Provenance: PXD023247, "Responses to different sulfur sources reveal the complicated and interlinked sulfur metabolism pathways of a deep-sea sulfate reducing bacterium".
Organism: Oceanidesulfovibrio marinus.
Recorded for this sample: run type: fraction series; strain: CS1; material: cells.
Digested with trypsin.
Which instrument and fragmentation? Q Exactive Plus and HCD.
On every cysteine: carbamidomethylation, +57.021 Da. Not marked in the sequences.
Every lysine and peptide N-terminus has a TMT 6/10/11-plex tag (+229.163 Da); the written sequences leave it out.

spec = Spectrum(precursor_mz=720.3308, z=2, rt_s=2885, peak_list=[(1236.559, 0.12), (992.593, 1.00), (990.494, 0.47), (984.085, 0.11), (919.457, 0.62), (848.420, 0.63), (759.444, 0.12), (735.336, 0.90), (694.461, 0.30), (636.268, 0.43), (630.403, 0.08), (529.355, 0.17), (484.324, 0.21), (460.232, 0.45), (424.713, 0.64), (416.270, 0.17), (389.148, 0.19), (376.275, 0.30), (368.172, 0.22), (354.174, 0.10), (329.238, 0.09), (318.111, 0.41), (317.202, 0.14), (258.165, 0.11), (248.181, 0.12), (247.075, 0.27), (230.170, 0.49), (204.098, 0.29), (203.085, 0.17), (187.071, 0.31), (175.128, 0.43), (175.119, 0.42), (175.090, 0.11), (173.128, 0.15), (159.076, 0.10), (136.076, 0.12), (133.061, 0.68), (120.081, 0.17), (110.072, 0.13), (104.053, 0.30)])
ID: MCDVLAAMDAN
Certainty: near certain
Monoisotopic mass: 1438.6457 Da; Precursor mass error: +0.9 ppm; Matched intensity: 48%; Bond coverage: 7 of 10; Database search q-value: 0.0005; Protein match: DUF3473 domain-containing protein (DQK91_12425, A0A6P1ZJR9); Protein positions: 278-288; Organism: Oceanidesulfovibrio marinus; Order taken from the database: M1-D3, M8-D9
Identified fragments: 104.053 (imm. M), 133.061 (y1), 187.071 (y2-NH3), 204.098 (y2), 230.170 (intact tag), 318.111 (internal-AMD), 389.148 (internal-AAMD), 636.268 (b3), 735.336 (b4), 848.420 (b5), 919.457 (b6), 990.494 (b7), 1236.559 (b9)